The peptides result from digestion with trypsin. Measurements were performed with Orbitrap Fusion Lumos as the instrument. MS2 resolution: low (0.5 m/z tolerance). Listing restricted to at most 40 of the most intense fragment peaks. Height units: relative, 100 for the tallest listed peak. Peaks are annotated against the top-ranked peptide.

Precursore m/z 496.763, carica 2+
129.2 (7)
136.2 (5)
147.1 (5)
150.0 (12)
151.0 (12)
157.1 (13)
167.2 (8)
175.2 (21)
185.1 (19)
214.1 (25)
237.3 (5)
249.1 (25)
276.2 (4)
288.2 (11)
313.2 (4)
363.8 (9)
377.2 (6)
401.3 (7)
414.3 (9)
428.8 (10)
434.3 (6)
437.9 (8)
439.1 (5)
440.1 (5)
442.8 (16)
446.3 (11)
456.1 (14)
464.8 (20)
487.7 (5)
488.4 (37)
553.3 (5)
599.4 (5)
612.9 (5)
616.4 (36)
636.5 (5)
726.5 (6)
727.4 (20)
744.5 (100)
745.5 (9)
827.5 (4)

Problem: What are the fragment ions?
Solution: 175.2: y1 +R, 288.2: y2 +I, 401.3: y3 +L, 488.4: y4 +S, 616.4: y5 +Q, 744.5: y6 +Q, 446.3: y7 2+ +M(ox), 249.1: b2 +TM(ox), 377.2: b3 +Q, 157.1: y1-H2O, 599.4: y5-NH3, 726.5: y6-H2O, 727.4: y6-NH3, 363.8: y6-H2O 2+, 745.5: y6 M+1

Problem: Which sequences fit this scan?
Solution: TM(ox)QQSLIR (0.99)

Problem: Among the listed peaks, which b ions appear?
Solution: b2 and b3.

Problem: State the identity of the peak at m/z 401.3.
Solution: It is y3 at m/z 401.3: the last 3 residues (LIR), charge 1+.

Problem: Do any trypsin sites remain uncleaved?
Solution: Zero.

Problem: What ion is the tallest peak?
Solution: The peak at m/z 744.5 is assigned to y6, which represents the last 6 residues (QQSLIR), charge 1+.